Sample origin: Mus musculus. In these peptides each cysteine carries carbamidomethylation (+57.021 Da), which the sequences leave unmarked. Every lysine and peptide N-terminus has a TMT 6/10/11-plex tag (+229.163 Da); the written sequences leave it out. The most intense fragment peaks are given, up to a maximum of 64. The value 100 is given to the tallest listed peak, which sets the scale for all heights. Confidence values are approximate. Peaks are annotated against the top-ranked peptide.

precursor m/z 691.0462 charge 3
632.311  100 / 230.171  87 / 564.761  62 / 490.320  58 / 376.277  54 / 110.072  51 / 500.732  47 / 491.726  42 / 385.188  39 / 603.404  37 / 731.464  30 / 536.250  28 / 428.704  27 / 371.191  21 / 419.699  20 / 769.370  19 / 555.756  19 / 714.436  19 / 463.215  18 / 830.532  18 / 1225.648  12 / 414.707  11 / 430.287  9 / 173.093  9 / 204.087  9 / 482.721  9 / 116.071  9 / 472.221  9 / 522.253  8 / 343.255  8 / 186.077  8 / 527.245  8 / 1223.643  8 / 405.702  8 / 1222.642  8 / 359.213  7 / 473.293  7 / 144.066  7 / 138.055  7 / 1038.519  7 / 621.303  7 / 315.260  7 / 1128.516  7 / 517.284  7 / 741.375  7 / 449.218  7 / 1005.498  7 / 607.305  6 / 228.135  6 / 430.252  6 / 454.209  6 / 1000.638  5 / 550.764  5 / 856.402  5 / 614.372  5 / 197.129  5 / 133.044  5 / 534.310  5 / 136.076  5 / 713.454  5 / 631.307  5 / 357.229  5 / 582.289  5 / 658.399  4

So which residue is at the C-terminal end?
K = lysine.

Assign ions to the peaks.
y1 at 376.277; y2 at 490.320; y3 at 603.404; y4 at 731.464; y5 at 830.532; y7 at 1000.638; b1 at 359.213; b2 at 430.252; b3 at 517.284; b4 at 632.311; b5 at 769.370; b5 2+ at 385.188; b6 at 856.402; b6 2+ at 428.704; b7 2+ at 472.221; b8 2+ at 500.732; b9 2+ at 536.250; b10 at 1128.516; b10 2+ at 564.761; b11 2+ at 621.303; y2-NH3 at 473.293; y4-H2O at 713.454; y4-NH3 at 714.436; b6-H2O 2+ at 419.699; b7-H2O 2+ at 463.215; b8-H2O 2+ at 491.726; b9-H2O 2+ at 527.245; b10-H2O 2+ at 555.756; a5 at 741.375; int VQ at 228.135; imm. H at 110.072; intact tag at 230.171

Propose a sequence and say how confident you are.
EASN[Deamidated]HSSGAGLVQINK 0.99

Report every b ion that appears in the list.
b1, b2, b3, b4, b5, b6, b7, b8, b9, b10 and b11.

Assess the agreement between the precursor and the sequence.
Theory gives m/z 691.0443; the error is then +2.7 ppm.